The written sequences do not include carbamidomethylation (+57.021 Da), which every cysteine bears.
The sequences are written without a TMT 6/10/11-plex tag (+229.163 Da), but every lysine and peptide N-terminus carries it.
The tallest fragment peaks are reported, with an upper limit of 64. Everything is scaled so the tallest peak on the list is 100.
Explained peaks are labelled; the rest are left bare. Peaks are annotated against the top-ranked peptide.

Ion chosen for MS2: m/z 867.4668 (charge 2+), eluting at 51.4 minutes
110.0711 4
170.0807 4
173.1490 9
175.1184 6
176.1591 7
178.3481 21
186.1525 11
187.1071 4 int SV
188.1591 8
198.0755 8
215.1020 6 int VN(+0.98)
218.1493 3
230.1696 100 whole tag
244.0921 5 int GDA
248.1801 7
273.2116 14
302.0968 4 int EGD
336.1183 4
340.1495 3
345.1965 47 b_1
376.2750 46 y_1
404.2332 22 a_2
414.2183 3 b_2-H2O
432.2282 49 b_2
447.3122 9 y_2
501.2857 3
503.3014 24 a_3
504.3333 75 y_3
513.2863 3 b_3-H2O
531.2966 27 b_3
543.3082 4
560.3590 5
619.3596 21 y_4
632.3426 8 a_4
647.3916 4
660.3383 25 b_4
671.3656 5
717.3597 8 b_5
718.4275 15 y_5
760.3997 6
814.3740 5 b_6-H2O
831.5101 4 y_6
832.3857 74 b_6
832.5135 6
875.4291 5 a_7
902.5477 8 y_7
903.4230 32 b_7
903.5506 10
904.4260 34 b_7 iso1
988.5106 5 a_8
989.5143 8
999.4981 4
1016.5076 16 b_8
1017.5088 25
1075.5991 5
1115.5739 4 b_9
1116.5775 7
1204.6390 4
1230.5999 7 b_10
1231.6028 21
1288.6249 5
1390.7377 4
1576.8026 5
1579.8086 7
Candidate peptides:
#1 DSVEGDALVN(+0.98)GAK, probability 99%
Elemental formula: C68[13C]8H126N16[15N]2O27
Monoisotopic mass: 1732.9249 Da
Precursor mass error: -3.4 ppm
Intensity explained: 74%
Backbone bonds with an ion: 12 of 12
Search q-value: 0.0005
From protein: Transport and Golgi organization protein 1 homolog (MIA3, Q5JRA6)
Location: 593-605
Protein's organism: Homo sapiens
Neutral mass: 1732.919 Da

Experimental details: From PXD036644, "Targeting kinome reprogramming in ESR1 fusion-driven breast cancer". Organisms in this study: Homo sapiens and Mus musculus. The peptides come from proteins digested with trypsin. Fragment spectra were generated by HCD and measured on LTQ Orbitrap.